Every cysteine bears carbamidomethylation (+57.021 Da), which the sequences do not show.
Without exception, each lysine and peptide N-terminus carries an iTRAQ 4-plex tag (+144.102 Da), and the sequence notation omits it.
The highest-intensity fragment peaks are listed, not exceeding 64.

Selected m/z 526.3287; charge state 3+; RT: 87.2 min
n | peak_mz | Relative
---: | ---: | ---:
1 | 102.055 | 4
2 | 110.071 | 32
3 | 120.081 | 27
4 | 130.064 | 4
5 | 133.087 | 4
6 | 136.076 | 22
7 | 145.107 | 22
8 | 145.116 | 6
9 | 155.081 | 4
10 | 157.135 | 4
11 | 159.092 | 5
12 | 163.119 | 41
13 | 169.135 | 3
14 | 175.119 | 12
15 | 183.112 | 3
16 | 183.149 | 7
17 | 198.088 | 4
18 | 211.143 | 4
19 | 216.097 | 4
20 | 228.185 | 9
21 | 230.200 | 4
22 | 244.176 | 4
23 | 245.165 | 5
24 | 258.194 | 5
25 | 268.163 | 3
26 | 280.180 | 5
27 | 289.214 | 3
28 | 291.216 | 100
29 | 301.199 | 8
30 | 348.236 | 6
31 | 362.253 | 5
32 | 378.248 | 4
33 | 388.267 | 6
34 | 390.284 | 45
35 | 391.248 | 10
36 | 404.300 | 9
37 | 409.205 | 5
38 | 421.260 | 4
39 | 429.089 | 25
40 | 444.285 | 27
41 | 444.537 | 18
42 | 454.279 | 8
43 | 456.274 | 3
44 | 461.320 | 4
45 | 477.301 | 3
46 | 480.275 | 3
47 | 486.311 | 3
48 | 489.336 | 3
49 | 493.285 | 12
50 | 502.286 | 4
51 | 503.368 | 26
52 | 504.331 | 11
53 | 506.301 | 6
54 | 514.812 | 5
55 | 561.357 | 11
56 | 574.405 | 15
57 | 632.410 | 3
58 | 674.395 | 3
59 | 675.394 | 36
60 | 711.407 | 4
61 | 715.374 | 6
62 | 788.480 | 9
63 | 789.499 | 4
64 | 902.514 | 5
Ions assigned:
  291.216 y1 +K
  390.284 y2 +V
  503.368 y3 +I
  574.405 y4 +A
  789.499 y6 +NT
  244.176 b1 +V
  391.248 b2 +F
  504.331 b3 +I
  561.357 b4 +G
  675.394 b5 +N
  788.480 b6 +L
  902.514 b7 +N
  198.088 internal-NT-H2O
  216.097 internal-NT
  120.081 Imm-F
  145.107 tag ion
Peptide: VFIGNLNTAIVK, 50%; VFIGNLNTALVK, 50%
Observed mass: 1575.964 Da

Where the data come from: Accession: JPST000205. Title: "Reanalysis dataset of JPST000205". organism=Homo sapiens. Sample details: strain: HCT116; material: cells; health: colorectal cancer; itraq mix: metastatic clone (116, 117) vs non-metastatic parent clone (114, 115). The protease here was trypsin. MS instrument: LTQ Orbitrap Velos.